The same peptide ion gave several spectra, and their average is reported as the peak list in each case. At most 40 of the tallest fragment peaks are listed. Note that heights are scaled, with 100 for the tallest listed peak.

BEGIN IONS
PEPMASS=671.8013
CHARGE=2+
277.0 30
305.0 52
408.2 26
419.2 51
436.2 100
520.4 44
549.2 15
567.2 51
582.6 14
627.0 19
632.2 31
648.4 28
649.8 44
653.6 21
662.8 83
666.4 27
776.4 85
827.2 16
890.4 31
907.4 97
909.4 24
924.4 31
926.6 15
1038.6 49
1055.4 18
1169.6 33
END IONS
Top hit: (ac)-DFMMQQTMLR (0.99)
Molecular formula: C56H91N15O17S3
Monoisotopic mass: 1341.5879 Da
Backbone bonds with an ion: 7 of 9
Order taken from the database: D1-F2, L9-R10
Identified fragments: [(277.0, "a2"), (305.0, "b2"), (408.2, "a3"), (419.2, "y3"), (436.2, "b3"), (520.4, "y4"), (549.2, "b4-H2O"), (567.2, "b4"), (648.4, "y5"), (662.8, "precursor-H2O²⁺"), (776.4, "y6"), (890.4, "y7-NH3"), (907.4, "y7"), (924.4, "b7"), (1038.6, "y8"), (1055.4, "b8")]

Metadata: Taxonomy: Danio rerio. Fragment ions were generated by CID. Fragment tolerance: 0.5 m/z.